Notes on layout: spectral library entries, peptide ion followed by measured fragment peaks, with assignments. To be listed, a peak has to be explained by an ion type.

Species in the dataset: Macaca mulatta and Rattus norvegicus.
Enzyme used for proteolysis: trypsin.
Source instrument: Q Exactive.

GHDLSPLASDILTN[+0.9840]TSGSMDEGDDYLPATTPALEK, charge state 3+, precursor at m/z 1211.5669
"258.1445","2" "y2-H2O" / "276.1542","3" "y2" / "282.1791","4" "internal-PLA" / "310.1132","5" "b3"
"316.1483","2" "internal-DLS" / "371.1906","2" "internal-PATT" / "389.2371","3" "y3" / "411.2222","4" "internal-PALE"
"423.1967","4" "b4" / "429.2327","2" "internal-SDIL" / "464.2594","4" "y9 2+" / "484.2361","5" "internal-PLASD"
"492.2181","4" "b5-H2O" / "510.2279","11" "b5" / "557.3267","41" "y5" / "597.3201","2" "internal-PLASDI"
"658.3727","13" "y6" / "720.3672","5" "b7" / "759.4205","9" "y7" / "763.4026","2" "a8"
"773.3940","2" "b8-H2O" / "791.4014","10" "b8" / "830.4609","4" "y8" / "878.4296","3" "b9"
"909.5027","4" "y9-H2O" / "927.5099","100" "y9" / "993.4601","10" "b10" / "1040.5946","15" "y10"
"1078.5455","2" "a11" / "1088.5281","2" "b11-H2O" / "1106.5435","15" "b11" / "1201.6180","2" "b12-H2O"
"1203.6600","7" "y11" / "1219.6276","15" "b12" / "1302.6503","3" "b13-H2O" / "1318.6927","6" "y12"
"1320.6785","6" "b13" / "1433.7181","3" "y13" / "1435.7065","6" "b14" / "1490.7286","9" "y14"
"1536.7645","3" "b15" / "1605.7612","2" "y31 2+" / "1619.7682","4" "y15" / "1623.7671","2" "b16"
"1734.7999","6" "y16" / "1767.8236","2" "b18" / "1865.8403","2" "y17" / "1898.8651","2" "b19"
"2009.8813","2" "y19"
Match probability: 98%